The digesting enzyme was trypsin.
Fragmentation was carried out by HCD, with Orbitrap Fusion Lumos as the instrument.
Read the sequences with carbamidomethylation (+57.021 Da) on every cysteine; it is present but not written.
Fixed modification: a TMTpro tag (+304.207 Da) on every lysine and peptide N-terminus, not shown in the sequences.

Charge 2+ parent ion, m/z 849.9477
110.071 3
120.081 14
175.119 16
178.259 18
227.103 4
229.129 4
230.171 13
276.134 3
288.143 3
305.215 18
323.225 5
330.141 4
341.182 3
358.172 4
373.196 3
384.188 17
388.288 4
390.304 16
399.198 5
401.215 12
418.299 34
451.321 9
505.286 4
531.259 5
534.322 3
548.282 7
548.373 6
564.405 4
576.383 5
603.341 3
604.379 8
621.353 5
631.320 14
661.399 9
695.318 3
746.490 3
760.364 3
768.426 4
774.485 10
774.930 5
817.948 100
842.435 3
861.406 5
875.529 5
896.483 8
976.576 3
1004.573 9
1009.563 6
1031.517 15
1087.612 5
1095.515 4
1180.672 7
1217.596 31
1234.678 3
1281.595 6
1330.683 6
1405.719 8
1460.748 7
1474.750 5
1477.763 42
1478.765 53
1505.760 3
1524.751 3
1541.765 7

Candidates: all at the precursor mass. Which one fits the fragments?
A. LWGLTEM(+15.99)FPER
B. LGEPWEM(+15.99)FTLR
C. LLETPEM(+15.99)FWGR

A
b and y ion matches: 12 for A, 5 for B and 4 for C.

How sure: secure
Marked peaks:
175.119 y(1)
401.215 y(3)
548.282 y(4)
695.318 y(5)
1095.515 y(9)
1281.595 y(10)
418.299 b(1)
604.379 b(2)
661.399 b(3)
774.485 b(4)
875.529 b(5)
1004.573 b(6)
384.188 y(3)-17
531.259 y(4)-17
631.320 y(5)-64
760.364 y(6)-64
861.406 y(7)-64
1031.517 y(9)-64
1217.596 y(10)-64
1087.612 b(7)-64
1234.678 b(8)-64
390.304 a(1)
576.383 a(2)
746.490 a(4)
976.576 a(6)
817.948 parent-64^2
120.081 immonium F
305.215 intact tag